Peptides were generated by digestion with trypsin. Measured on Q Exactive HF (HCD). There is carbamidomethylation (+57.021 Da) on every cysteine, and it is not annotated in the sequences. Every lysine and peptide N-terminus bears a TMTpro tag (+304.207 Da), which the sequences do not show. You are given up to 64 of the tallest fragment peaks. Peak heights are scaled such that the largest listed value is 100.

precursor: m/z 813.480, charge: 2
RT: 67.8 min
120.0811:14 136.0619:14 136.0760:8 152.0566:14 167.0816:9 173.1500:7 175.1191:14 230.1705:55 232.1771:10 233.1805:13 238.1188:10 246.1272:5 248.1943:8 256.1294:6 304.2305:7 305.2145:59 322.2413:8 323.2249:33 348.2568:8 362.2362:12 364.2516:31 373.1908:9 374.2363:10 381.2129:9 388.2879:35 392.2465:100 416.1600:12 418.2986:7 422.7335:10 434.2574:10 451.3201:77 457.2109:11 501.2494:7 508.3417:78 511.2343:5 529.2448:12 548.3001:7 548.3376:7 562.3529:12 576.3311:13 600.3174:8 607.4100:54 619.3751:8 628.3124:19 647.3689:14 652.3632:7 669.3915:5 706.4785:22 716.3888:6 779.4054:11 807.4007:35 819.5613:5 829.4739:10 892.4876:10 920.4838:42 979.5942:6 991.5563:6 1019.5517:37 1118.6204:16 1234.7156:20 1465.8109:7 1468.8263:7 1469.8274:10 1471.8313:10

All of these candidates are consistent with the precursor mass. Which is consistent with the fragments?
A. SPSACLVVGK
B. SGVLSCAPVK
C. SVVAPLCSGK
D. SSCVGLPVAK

Choice A, SPSACLVVGK. b and y ions matched: 14 for A, 4 for B, 5 for C and 3 for D.

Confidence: very high
Peak identities: 238.1188 -> int. PSA-H2O | 256.1294 -> int. PSA | 305.2145 -> cleaved tag | 364.2516 -> a1 | 373.1908 -> int. CLV | 392.2465 -> b1 | 416.1600 -> int. PSAC | 451.3201 -> y1 | 508.3417 -> y2 | 529.2448 -> int. PSACL | 548.3376 -> a3 | 576.3311 -> b3 | 607.4100 -> y3 | 619.3751 -> a4 | 628.3124 -> int. PSACLV | 647.3689 -> b4 | 706.4785 -> y4 | 779.4054 -> a5 | 807.4007 -> b5 | 819.5613 -> y5 | 892.4876 -> a6 | 920.4838 -> b6 | 979.5942 -> y6 | 991.5563 -> a7 | 1019.5517 -> b7 | 1118.6204 -> b8 | 1234.7156 -> y9